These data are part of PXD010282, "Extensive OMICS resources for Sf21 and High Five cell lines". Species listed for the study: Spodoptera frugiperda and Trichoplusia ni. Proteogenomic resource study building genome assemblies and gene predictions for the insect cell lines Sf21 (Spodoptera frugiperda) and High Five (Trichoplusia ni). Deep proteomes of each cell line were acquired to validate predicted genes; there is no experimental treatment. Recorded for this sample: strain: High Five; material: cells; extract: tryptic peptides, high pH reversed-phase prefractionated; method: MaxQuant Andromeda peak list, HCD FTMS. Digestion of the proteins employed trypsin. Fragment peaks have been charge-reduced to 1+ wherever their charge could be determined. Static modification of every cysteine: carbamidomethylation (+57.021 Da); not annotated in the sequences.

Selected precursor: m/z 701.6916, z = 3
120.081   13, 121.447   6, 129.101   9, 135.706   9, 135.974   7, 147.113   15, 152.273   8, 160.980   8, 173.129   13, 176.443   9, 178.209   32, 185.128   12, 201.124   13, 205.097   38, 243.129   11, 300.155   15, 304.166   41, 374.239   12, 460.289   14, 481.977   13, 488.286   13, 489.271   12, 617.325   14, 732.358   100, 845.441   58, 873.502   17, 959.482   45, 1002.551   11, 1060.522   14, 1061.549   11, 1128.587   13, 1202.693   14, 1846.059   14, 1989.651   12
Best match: FGVLALDEPTTNLDQDNIK (prob. 0.99)
Modifications: none
Mass error: -0.1 ppm
Intensity explained: 66%
Bond coverage: 11 of 18
Observed mass: 2102.053 Da
Peak annotations:
- 147.113: y(1)
- 374.239: y(3)
- 489.271: y(4)
- 617.325: y(5)
- 732.358: y(6)
- 959.482: y(8)
- 1060.522: y(9)
- 205.097: b(2)
- 304.166: b(3)
- 488.286: b(5)
- 845.441: b(8)
- 129.101: y(1)-H2O
- 460.289: a(5)
- 185.128: LA internal
- 300.155: ALD internal
- 120.081: imm(F)